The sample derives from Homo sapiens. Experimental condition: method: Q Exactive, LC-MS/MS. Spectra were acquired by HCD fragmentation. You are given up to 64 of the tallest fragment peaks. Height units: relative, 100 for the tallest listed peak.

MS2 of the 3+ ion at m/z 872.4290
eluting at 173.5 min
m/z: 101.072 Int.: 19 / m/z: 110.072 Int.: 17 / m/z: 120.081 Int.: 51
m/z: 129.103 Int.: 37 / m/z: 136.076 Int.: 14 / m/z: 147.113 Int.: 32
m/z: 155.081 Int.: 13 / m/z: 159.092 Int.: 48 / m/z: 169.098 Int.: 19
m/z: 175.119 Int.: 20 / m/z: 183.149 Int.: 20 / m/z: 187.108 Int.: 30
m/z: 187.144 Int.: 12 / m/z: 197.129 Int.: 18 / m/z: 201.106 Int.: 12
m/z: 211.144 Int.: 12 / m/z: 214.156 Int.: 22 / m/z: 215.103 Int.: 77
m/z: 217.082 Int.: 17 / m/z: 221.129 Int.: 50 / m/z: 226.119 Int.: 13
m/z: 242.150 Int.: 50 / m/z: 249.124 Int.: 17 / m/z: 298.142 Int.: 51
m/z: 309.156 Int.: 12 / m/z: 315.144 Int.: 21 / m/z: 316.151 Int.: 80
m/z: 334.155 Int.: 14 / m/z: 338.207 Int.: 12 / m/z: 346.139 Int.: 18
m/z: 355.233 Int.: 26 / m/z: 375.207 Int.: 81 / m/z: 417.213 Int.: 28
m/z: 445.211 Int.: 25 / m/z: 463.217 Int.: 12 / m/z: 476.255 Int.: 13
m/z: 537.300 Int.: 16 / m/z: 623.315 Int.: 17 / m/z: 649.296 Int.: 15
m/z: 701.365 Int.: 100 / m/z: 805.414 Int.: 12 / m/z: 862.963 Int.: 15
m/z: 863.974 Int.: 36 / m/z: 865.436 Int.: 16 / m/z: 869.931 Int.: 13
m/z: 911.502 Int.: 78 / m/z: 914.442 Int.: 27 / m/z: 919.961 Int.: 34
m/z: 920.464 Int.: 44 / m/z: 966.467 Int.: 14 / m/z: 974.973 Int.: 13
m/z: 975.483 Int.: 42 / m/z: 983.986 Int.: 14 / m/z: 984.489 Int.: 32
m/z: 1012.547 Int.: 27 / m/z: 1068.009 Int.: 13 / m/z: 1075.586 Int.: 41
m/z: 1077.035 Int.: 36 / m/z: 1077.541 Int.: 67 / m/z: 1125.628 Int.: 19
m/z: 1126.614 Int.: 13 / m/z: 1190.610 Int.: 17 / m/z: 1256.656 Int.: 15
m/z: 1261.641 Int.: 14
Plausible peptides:
1. VDTFWQTETGGHMLTPLPGATPMK (0.99)
Modified residues: none
Chemical formula: C117H179N29O35S2
Monoisotopic mass: 2614.2560 Da
Precursor error: +3.5 ppm
Taxon: Homo sapiens
Observed mass: 2614.265 Da
Order not shown by the fragments: V1-D2, T7-H12, P16-L17, P18-A20, P22-M23
Peak assignments: {"y(1)+": 147.113, "y(3)+": 375.207, "y(4)+": 476.255, "y(7)+": 701.365, "y(9)+": 911.502, "y(10)+": 1012.547, "y(11)+": 1125.628, "y(12)+": 1256.656, "y(18)++": 919.961, "y(19)++": 983.986, "y(20)++": 1077.035, "b(2)+": 215.103, "b(3)+": 316.151, "b(4)+": 463.217, "b(5)+": 649.296, "y(1)-H2O+": 129.103, "y(19)-H2O++": 974.973, "y(19)-NH3++": 975.483, "y(20)-H2O++": 1068.009, "b(3)-H2O+": 298.142, "b(4)-H2O+": 445.211, "a(2)+": 187.108, "int. PG": 155.081, "int. PL-CO": 183.149, "int. PL": 211.144, "int. DT": 217.082, "int. TF-CO": 221.129, "int. PGA": 226.119, "int. TF": 249.124, "int. WQ": 315.144, "int. FW": 334.155, "int. PLPGAT": 537.300, "immonium Q": 101.072, "immonium H": 110.072, "immonium F": 120.081, "immonium W": 159.092, "y(18)++ isotope": 920.464, "y(19)++ isotope": 984.489, "y(20)++ isotope": 1077.541}